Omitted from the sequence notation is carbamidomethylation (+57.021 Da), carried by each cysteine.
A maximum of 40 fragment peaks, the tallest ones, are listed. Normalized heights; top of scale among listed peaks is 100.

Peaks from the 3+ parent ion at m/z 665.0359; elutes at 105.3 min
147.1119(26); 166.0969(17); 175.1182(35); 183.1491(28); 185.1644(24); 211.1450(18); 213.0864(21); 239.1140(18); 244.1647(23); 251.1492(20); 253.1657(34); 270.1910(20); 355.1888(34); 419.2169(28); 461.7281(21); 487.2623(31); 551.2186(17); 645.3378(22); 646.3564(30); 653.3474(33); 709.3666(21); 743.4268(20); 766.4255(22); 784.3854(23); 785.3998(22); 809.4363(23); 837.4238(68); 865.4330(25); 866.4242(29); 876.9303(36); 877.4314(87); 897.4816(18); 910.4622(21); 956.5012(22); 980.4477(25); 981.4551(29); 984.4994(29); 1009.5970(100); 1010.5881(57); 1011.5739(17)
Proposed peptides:
1. IRPNNNQFPDVLIDLPK - 90%
PTMs: none
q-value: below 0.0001
Source protein: Isomerase (BATR1942_01800, A0ABN3Z5X2)
Residues: 177-193
Neutral mass: 1992.086 Da
Residues the ladder does not order: I1-R2, P3-N6, P9-L15
Peak annotations:
* 147.1119 = y1 +K
* 244.1647 = y2 +P
* 1009.5970 = y9
* 270.1910 = b2 +IR
* 709.3666 = b6
* 355.1888 = b6++
* 837.4238 = b7 +Q
* 419.2169 = b7++
* 984.4994 = b8 +F
* 253.1657 = b2-NH3
* 175.1182 = b3-H2O++
* 809.4363 = a7
* 956.5012 = a8
* 653.3474 = PDVLID internal

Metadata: Species: Bacillus atrophaeus ATCC 9372. Digestion was done with trypsin. Acquired on Q Exactive HF.